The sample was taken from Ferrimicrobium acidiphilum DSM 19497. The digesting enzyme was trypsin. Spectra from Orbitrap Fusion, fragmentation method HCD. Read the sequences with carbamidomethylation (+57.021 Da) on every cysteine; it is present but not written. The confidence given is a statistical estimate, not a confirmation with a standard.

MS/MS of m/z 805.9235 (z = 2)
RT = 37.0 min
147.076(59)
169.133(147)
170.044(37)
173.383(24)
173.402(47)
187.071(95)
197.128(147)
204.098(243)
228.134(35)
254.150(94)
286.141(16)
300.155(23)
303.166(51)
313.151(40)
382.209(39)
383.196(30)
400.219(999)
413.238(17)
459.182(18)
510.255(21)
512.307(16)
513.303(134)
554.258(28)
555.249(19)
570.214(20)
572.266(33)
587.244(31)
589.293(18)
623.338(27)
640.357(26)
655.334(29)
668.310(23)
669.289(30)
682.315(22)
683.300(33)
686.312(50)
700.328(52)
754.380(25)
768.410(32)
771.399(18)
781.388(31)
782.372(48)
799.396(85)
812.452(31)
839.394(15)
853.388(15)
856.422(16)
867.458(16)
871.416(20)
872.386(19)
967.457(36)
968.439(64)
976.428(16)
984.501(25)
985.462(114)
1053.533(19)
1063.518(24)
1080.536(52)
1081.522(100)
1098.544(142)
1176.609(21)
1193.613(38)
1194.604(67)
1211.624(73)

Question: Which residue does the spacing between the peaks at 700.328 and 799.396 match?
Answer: The peaks are 99.068 apart, matching valine (V) with residue mass 99.068.

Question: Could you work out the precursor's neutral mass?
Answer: Using (m/z − 1.00728) × 2, the mass is 1609.832 Da.

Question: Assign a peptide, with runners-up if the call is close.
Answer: INSEGAQVGELLPVGQ
Confidence: confident
Next best: -

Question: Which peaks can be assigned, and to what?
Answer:
y1: 147.076
internal PV-CO: 169.133
y2-NH3: 187.071
internal PV: 197.128
y2: 204.098
b2: 228.134
internal PVG: 254.150
y3-NH3: 286.141
internal GEL: 300.155
y3: 303.166
y4-H2O: 382.209
y4-NH3: 383.196
y4: 400.219
internal GELL: 413.238
y5: 513.303
b6-H2O: 554.258
b6-NH3: 555.249
b6: 572.266
b7-H2O: 682.315
b7-NH3: 683.300
b7: 700.328
a8: 771.399
b8-H2O: 781.388
b8-NH3: 782.372
b8: 799.396
y8: 812.452
b9-NH3: 839.394
b9: 856.422
b10-H2O: 967.457
b10-NH3: 968.439
b10: 985.462
b11-H2O: 1080.536
b11-NH3: 1081.522
b11: 1098.544
b12-H2O: 1193.613
b12-NH3: 1194.604
b12: 1211.624

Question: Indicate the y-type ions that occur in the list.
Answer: y1, y2, y3, y4, y5 and y8.

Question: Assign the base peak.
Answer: For m/z 400.219, the assignment is y4: the last 4 residues (PVGQ), charge 1+.

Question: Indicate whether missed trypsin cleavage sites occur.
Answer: Zero.